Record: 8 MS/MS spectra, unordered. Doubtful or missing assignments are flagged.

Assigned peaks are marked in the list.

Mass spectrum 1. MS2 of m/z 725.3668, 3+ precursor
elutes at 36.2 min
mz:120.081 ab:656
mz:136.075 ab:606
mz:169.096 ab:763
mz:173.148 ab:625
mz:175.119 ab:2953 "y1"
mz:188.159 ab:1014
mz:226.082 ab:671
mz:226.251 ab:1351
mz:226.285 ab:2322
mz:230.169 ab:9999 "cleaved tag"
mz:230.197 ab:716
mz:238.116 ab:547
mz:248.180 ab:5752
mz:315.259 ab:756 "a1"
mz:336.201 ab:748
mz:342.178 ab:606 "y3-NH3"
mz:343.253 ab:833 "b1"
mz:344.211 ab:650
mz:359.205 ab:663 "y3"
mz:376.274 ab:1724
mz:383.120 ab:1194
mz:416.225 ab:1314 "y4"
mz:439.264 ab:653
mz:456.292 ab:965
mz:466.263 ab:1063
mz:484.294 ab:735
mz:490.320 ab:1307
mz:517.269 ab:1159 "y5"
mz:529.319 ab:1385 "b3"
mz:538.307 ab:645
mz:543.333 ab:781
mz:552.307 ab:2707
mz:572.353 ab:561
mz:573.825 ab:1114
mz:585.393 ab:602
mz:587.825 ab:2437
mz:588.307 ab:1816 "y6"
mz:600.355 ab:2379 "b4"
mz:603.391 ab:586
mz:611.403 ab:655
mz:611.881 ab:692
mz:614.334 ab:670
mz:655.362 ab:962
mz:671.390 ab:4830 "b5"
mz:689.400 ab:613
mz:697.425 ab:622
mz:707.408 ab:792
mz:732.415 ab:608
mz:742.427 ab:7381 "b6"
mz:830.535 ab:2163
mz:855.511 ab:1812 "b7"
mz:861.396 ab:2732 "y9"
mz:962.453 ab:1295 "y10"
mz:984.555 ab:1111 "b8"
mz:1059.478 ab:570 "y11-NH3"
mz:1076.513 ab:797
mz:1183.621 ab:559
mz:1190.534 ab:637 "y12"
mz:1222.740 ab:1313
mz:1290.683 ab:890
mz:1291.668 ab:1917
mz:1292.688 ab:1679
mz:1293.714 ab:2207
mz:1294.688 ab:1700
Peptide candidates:
- (+229.16)-LGEAAALENNTGSEATGPSR (prob. 99%)
Modified residues: a TMT 6/10/11-plex tag on the N-terminus
Share of listed intensity explained: 46%
Order not fixed by the main ion series: G2-E3, G12-E14, P18-S19

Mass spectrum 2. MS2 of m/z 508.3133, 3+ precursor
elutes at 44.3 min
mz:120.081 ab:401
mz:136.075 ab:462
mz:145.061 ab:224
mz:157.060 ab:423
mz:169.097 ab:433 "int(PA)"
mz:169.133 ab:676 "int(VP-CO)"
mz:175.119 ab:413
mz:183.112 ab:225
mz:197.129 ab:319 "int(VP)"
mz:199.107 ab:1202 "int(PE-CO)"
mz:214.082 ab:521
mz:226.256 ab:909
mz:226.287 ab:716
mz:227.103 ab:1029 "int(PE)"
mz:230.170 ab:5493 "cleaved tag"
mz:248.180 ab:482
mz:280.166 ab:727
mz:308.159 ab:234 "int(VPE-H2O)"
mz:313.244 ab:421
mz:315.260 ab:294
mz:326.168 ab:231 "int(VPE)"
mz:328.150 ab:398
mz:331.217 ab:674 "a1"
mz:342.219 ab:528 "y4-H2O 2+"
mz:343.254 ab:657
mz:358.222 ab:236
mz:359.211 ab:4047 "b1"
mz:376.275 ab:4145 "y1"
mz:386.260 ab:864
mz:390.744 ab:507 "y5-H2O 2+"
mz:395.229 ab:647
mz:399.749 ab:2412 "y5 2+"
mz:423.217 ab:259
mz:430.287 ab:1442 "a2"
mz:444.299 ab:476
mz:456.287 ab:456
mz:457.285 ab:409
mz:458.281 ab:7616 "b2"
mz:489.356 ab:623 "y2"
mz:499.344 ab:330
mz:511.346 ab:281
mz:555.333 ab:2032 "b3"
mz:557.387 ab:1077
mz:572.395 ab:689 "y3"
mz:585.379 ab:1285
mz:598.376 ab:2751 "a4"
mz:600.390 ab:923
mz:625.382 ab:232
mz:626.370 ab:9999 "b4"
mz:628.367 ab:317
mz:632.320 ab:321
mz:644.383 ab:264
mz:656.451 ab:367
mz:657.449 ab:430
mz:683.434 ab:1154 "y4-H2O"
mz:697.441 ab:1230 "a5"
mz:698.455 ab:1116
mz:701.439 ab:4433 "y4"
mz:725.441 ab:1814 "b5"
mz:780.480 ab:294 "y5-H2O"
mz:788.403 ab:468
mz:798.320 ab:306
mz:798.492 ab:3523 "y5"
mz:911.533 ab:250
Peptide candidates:
- (+229.16)-EVPAVPET(-18.01)LK(+229.16) (prob. 85%)
Modified residues: a TMT 6/10/11-plex tag on the N-terminus, dehydration on T8 and a TMT 6/10/11-plex tag on K10
Share of listed intensity explained: 76%
Order not fixed by the main ion series: none

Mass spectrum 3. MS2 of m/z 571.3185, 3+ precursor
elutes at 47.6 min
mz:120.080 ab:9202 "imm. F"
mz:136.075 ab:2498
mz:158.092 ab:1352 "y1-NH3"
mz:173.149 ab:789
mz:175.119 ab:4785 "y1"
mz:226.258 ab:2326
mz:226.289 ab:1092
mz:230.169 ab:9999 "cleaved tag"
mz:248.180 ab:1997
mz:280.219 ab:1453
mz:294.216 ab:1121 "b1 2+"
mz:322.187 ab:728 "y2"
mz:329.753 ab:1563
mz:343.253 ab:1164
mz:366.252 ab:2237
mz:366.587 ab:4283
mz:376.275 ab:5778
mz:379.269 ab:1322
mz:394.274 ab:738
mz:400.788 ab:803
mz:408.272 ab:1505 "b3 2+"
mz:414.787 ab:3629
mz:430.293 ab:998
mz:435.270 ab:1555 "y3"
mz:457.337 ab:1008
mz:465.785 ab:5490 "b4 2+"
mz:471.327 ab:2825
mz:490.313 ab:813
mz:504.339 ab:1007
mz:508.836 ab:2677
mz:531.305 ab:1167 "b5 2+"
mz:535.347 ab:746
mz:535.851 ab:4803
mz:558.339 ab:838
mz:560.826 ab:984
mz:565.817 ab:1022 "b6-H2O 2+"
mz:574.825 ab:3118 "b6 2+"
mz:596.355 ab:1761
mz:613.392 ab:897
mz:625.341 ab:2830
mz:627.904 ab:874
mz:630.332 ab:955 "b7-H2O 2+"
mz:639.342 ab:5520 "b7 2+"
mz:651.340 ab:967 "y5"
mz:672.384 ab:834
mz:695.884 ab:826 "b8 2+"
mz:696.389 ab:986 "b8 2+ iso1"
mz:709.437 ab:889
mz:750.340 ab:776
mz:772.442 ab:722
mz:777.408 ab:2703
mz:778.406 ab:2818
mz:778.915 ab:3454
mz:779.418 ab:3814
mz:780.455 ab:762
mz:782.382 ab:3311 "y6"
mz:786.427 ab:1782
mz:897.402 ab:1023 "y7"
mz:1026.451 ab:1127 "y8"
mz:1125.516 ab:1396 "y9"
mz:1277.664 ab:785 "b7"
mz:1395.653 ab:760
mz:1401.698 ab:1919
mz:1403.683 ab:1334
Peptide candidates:
- (+229.16)-K(+229.16)VEDMSELFR (prob. 99%)
Modified residues: a TMT 6/10/11-plex tag on the N-terminus and a TMT 6/10/11-plex tag on K1
Share of listed intensity explained: 43%
Order not fixed by the main ion series: none

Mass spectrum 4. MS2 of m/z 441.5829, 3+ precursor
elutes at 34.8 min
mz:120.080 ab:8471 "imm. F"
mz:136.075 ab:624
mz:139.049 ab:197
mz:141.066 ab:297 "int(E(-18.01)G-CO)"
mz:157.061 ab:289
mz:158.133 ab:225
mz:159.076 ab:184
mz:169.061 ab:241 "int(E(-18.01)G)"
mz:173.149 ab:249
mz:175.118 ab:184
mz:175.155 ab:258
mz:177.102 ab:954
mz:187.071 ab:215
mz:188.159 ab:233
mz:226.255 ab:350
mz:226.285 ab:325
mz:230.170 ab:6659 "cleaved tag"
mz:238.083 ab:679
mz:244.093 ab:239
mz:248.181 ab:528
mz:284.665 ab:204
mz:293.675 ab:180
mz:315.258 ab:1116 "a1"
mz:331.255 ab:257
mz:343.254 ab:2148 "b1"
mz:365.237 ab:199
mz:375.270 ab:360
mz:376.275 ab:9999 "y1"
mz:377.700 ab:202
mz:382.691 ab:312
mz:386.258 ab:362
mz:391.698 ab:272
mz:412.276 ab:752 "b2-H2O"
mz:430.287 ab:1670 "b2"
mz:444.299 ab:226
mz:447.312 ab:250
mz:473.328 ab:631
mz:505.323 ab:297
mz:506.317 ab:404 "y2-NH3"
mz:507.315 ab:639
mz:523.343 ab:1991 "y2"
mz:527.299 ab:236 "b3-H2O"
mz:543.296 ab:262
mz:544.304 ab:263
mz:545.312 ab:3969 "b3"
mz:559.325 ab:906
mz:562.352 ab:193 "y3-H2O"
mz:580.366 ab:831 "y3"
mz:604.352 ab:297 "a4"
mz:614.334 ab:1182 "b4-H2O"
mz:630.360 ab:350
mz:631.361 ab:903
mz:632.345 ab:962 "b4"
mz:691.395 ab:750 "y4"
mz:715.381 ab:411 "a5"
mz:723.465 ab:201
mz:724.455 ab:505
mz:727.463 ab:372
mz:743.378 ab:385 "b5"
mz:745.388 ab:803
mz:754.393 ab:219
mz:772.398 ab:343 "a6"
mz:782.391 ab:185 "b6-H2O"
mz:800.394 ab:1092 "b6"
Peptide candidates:
- (+229.16)-ISDSE(-18.01)GFK(+229.16) (prob. 80%)
- (+229.16)-ISDS(-18.01)EGFK(+229.16) (prob. 10%)
The site of the modification is ambiguous.

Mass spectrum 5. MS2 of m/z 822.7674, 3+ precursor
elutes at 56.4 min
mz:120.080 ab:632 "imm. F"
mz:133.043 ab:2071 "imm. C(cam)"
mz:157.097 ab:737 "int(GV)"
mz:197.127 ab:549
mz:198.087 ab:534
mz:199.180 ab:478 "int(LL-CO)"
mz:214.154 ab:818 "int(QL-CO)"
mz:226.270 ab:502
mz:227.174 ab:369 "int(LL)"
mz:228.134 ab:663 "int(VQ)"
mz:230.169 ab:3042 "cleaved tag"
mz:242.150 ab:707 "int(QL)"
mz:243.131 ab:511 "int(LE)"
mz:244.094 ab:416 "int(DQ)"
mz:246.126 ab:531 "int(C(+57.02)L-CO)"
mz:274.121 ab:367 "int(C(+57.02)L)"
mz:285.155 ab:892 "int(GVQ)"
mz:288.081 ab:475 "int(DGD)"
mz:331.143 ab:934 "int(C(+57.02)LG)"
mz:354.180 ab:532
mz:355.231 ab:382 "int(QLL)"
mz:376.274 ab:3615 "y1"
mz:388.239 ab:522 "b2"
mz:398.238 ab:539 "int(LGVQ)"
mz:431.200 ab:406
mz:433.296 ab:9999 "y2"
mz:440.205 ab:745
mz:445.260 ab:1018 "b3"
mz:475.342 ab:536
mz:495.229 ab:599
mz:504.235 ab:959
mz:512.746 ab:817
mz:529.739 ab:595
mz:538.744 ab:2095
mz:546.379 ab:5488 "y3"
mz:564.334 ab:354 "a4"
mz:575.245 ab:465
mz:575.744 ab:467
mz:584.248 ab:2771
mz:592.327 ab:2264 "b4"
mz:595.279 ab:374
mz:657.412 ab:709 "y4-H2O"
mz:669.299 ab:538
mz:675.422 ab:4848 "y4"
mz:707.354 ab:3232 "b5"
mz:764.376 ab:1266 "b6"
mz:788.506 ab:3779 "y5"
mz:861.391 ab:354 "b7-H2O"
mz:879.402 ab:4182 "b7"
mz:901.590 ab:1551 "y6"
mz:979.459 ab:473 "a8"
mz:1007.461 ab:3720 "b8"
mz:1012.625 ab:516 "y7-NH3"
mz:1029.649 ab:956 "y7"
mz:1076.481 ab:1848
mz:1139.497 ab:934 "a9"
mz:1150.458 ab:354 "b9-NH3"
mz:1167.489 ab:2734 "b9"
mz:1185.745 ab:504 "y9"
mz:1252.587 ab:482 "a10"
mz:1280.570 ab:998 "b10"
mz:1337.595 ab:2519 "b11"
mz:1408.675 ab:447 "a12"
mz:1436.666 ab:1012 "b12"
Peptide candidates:
- (+229.16)-GTGFDGDQC(+57.02)LGVQLLELGK(+229.16) at M+1 (prob. 85%)
Modified residues: a TMT 6/10/11-plex tag on the N-terminus, carbamidomethylation on C9 and a TMT 6/10/11-plex tag on K19
Share of listed intensity explained: 83%
Order not fixed by the main ion series: G1-T2

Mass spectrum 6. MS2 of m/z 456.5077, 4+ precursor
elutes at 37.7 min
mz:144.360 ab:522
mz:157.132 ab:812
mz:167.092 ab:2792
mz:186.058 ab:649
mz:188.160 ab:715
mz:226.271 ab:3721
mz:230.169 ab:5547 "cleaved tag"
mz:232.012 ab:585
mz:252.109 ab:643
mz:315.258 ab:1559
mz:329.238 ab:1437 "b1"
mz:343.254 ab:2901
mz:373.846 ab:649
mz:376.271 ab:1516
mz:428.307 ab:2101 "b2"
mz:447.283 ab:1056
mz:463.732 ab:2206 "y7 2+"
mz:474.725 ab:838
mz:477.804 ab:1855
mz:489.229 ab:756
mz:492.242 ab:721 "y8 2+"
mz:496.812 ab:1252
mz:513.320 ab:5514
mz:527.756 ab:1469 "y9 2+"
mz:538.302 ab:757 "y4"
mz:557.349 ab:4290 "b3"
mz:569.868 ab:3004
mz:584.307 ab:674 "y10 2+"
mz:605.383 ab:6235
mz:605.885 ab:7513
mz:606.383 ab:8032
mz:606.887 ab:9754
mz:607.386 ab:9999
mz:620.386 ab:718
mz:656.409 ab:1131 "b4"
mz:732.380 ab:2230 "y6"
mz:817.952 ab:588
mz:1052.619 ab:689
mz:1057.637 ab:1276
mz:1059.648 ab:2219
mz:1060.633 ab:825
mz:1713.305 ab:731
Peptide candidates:
- (+229.16)-VVEVLAGH(+57.02)GHLYSR (prob. 45%)
- (+229.16)-VVEVLAGHGH(+57.02)LYSR (prob. 25%)
The site of the modification is ambiguous.

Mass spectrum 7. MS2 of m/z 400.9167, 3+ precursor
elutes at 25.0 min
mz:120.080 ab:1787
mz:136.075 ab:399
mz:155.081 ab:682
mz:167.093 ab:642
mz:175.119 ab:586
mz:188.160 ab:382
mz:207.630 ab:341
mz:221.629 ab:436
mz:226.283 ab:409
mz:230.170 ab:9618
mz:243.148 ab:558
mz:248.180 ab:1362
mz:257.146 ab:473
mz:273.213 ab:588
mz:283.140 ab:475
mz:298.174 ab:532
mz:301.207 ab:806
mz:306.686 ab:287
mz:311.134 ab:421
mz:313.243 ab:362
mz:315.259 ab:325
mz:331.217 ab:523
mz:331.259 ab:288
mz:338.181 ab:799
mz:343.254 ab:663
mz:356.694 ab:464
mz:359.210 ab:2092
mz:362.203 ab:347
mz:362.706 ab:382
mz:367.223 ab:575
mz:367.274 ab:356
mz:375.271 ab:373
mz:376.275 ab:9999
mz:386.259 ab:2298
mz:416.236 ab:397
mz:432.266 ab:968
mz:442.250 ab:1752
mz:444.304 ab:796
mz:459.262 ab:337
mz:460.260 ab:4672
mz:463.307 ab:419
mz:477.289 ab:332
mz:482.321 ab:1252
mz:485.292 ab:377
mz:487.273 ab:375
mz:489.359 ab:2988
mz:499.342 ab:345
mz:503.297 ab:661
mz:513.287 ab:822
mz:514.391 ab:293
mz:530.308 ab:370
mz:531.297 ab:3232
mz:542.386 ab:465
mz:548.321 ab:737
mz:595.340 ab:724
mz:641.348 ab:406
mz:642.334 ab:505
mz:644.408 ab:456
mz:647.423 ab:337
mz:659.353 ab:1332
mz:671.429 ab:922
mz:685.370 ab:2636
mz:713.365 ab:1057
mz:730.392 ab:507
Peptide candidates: none found

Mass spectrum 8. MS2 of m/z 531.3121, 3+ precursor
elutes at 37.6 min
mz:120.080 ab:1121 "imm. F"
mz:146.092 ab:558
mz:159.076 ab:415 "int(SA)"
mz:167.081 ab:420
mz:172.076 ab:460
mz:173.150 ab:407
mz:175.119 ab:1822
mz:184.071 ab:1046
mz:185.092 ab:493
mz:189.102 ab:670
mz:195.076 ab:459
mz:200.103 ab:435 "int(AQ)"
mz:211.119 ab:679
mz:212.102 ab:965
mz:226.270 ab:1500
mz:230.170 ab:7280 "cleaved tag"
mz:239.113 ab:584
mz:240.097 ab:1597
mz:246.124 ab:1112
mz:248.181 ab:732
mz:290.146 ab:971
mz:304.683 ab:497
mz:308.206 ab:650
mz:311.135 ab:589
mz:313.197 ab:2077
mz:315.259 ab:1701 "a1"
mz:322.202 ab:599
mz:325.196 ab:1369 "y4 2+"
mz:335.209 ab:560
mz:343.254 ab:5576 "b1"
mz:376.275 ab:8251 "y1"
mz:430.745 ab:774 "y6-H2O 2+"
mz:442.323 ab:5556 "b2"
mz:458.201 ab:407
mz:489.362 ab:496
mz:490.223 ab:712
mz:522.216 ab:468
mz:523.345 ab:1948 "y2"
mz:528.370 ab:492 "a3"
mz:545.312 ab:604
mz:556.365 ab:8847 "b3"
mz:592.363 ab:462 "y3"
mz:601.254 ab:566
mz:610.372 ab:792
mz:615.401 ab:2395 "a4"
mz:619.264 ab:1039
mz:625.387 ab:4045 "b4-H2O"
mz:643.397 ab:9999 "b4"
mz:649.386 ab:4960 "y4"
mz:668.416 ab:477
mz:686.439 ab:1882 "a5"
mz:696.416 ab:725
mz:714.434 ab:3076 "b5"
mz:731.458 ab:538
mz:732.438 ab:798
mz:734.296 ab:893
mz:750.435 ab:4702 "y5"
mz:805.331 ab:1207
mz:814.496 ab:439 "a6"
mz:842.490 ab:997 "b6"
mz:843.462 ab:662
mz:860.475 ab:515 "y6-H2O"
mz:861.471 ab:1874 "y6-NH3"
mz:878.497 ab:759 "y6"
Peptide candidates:
- (+229.16)-IVNSAQTGS(-18.01)FK(+229.16) (prob. 85%)
Modified residues: a TMT 6/10/11-plex tag on the N-terminus, dehydration on S9 and a TMT 6/10/11-plex tag on K11
Share of listed intensity explained: 73%
Order not fixed by the main ion series: none

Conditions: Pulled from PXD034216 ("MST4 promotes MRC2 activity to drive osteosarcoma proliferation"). Sample: Homo sapiens. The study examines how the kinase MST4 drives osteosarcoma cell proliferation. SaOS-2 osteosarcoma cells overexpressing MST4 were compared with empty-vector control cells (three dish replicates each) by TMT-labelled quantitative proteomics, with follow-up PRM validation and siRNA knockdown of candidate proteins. Proteins were cut into peptides with trypsin. The fragmentation method was HCD, and the measurements were made on Orbitrap Fusion.